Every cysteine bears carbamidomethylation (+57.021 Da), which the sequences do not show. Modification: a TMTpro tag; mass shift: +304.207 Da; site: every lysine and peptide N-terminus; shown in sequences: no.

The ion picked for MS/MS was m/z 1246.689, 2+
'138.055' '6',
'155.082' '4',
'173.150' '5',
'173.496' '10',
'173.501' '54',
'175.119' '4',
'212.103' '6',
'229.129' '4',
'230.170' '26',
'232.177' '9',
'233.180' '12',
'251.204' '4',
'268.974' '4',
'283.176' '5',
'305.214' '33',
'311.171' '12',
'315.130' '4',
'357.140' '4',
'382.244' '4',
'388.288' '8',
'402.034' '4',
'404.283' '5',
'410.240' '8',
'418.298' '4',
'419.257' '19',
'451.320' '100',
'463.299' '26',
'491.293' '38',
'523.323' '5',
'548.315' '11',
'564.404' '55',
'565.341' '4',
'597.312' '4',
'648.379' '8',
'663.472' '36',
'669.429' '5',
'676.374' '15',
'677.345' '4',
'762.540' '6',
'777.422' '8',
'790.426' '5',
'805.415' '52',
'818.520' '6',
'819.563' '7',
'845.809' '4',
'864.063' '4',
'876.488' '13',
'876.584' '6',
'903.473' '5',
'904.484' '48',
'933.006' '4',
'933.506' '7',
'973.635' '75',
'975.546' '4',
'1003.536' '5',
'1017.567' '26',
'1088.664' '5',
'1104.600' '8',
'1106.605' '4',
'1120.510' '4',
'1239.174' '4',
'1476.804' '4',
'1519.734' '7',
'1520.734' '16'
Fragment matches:
- 155.082: int. PG
- 212.103: int. PGG
- 305.214: intact tag
- 311.171: int. PGGV
- 315.130: int. GQE
- 410.240: int. PGGVV
- 451.320: y1
- 463.299: a1
- 491.293: b1
- 523.323: int. PGGVVL
- 548.315: b2
- 564.404: y2
- 648.379: a3
- 663.472: y3
- 676.374: b3
- 762.540: y4
- 777.422: a4
- 805.415: b4
- 819.563: y5
- 876.488: a5
- 876.584: y6
- 904.484: b5
- 973.635: y7
- 1017.567: b6
- 1088.664: y8
- 1104.600: b7
- 1519.734: b11
Possible peptides: {"WGQEVISGNEDPGGVVLK": "confident"}
Modified residues: only the fixed ones; Molecular formula: C99[13C]14H180N24[15N]4O34; Monoisotopic mass: 2491.3568 Da; Backbone bonds with an ion: 15 of 17; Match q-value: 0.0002; Protein match: Epithelial discoidin domain-containing receptor 1 (Ddr1, Q63474); Taxon: Rattus norvegicus; Measured neutral mass: 2491.363 Da; Order not fixed by the main ion series: G8-E10

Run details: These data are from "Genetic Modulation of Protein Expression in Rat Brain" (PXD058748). Taxonomy: Rattus norvegicus. Experimental condition: material: whole brain. Digestion: trypsin. Precursors were fragmented using HCD; instrument: Orbitrap Fusion.